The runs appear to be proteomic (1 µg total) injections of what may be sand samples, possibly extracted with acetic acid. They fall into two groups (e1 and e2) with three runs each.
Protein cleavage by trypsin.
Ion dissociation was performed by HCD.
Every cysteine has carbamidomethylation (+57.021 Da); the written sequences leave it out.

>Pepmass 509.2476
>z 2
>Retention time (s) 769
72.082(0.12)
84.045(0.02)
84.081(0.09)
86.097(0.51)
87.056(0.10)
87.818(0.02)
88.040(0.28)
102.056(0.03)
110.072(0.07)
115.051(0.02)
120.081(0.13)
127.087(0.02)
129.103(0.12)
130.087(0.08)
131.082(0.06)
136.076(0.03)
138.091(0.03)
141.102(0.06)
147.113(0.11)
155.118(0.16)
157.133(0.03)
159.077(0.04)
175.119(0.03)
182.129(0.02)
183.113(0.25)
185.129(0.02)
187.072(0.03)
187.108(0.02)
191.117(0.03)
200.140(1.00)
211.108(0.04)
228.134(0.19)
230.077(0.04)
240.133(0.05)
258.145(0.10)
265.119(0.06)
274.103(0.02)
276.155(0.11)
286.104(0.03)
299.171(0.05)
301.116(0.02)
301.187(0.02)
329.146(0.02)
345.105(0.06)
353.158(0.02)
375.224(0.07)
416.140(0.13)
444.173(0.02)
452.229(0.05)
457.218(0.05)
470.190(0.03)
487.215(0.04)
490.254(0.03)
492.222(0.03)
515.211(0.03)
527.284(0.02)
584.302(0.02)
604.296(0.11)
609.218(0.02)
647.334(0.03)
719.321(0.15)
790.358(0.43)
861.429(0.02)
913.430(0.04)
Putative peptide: NLADNDVEK
P(correct): 0.99
Formula: C41H68N12O18 | Precursor mass error: +3.1 ppm | Matched intensity: 74% | Backbone bonds with an ion: 8 of 8 | Measured neutral mass: 1016.481 Da | Order taken from the database: none
Annotation: 72.082 V immonium, 84.045 E-H2O immonium, 84.081 K-NH3 immonium, 86.097 L/I immonium, 87.056 a1, 88.040 D immonium, 102.056 E immonium, 129.103 y1-H2O, 130.087 y1-NH3, 147.113 y1, 157.133 internal LA-CO, 159.077 internal AD-CO, 185.129 internal LA, 187.072 internal AD, 200.140 a2, 211.108 b2-NH3, 228.134 b2, 230.077 internal DN, 258.145 y2-H2O, 276.155 y2, 299.171 b3, 301.116 internal ADN, 329.146 internal NDV, 345.105 internal DND, 375.224 y3, 416.140 internal ADND, 444.173 internal DNDV, 452.229 y8²⁺, 490.254 y4, 604.296 y5, 719.321 y6, 790.358 y7